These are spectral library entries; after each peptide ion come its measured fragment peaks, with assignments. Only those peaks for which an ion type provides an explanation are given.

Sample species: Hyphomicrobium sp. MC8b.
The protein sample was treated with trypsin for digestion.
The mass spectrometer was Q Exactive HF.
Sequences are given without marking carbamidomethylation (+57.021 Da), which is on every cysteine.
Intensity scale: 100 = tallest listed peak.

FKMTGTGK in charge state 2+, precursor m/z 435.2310
74.061 1 imm(T)
84.081 29 imm(K-NH3)
101.108 1 imm(K)
104.053 3 imm(M)
120.081 34 imm(F)
129.102 100 y1-H2O
130.087 5 y1-NH3
147.113 6 y1
186.124 2 y2-H2O
187.108 1 y2-NH3
204.134 12 y2
276.171 3 b2
344.191 3 y4-H2O
362.202 8 y4
391.163 1 MTGT internal
407.210 1 b3
463.250 11 y5
576.279 4 y6-H2O
594.291 14 y6
Match probability: 0.99

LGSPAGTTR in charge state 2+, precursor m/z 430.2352
60.045 10 imm(S)
70.066 92 imm(P)
86.097 100 imm(L/I)
112.087 4 imm(R-NH3)
141.102 24 PA-CO internal
143.118 8 a2
145.061 9 GS internal
157.096 13 SP-CO internal
158.093 3 y1-NH3
167.082 7 SP-H2O internal
169.097 13 PA internal
171.113 53 b2
175.119 19 y1
185.093 10 SP internal
230.151 3 a3
238.119 16 SPA-H2O internal
240.134 2 b3-H2O
256.130 3 SPA internal
258.144 4 b3
259.140 9 y2-NH3
276.167 3 y2
301.667 33 y6++
313.149 3 GSPA internal
327.165 2 PAGT internal
377.213 3 y3
434.236 69 y4
505.273 76 y5
585.295 3 y6-NH3
602.326 37 y6
689.359 8 y7
746.378 13 y8
Match probability: 0.99